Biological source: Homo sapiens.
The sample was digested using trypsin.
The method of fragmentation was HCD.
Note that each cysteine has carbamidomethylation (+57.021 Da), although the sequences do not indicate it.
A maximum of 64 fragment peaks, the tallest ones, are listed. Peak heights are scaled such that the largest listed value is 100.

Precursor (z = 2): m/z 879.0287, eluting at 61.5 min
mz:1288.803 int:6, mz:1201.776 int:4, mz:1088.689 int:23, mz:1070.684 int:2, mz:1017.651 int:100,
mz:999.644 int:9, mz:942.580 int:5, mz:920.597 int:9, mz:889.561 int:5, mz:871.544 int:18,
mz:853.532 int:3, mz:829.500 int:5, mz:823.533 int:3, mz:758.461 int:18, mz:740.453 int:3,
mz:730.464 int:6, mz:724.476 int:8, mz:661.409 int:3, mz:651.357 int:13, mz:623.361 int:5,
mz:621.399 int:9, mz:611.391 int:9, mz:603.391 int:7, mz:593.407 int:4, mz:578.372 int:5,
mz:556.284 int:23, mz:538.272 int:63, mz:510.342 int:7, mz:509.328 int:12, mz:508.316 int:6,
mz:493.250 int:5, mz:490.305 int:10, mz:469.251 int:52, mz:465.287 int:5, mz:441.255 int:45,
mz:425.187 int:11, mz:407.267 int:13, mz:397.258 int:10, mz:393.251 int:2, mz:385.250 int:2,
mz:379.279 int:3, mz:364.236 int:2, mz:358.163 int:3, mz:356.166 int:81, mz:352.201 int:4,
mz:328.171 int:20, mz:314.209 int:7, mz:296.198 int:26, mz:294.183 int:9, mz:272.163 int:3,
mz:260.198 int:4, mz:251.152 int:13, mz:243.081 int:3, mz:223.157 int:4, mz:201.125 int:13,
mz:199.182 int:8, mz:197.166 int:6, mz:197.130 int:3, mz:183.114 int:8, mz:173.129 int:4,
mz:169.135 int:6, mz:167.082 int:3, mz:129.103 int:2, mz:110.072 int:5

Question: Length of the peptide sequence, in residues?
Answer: Its length is 16 residues.

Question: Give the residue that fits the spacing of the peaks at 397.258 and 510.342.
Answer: The match is leucine or isoleucine (L/I): gap 113.084, residue mass 113.084.

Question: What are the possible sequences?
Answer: (pyro)-QMLISLAPPVLTLHLK (prob. 99%)

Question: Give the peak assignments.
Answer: {"260.198": "y2", "397.258": "y3", "510.342": "y4", "611.391": "y5", "724.476": "y6", "920.597": "y8", "1017.651": "y9", "509.328": "y9²⁺", "1088.689": "y10", "1201.776": "y11", "1288.803": "y12", "243.081": "b2", "356.166": "b3", "469.251": "b4", "556.284": "b5", "129.103": "y1-H2O", "999.644": "y9-H2O", "1070.684": "y10-H2O", "538.272": "b5-H2O", "651.357": "b6-H2O", "328.171": "a3", "441.255": "a4", "169.135": "int. PV-CO", "173.129": "int. IS-CO", "183.114": "int. IS-H2O", "197.130": "int. PV", "201.125": "int. IS", "223.157": "int. LH-CO", "251.152": "int. LH", "272.163": "int. SLA", "294.183": "int. PPV", "296.198": "int. LIS-H2O", "314.209": "int. LIS", "352.201": "int. TLH", "364.236": "int. LHL", "407.267": "int. PPVL", "465.287": "int. LTLH", "508.316": "int. PPVLT", "621.399": "int. PPVLTL", "661.409": "int. PVLTLH", "110.072": "immonium H"}

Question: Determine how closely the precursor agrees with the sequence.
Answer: Calculated m/z: 879.0233; error: +6.1 ppm.

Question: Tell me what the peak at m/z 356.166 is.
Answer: m/z 356.166 is labelled b3, which refers to the first 3 residues (QML), charge 1+.

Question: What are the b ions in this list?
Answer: b2, b3, b4 and b5.

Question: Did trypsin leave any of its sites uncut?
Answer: None present.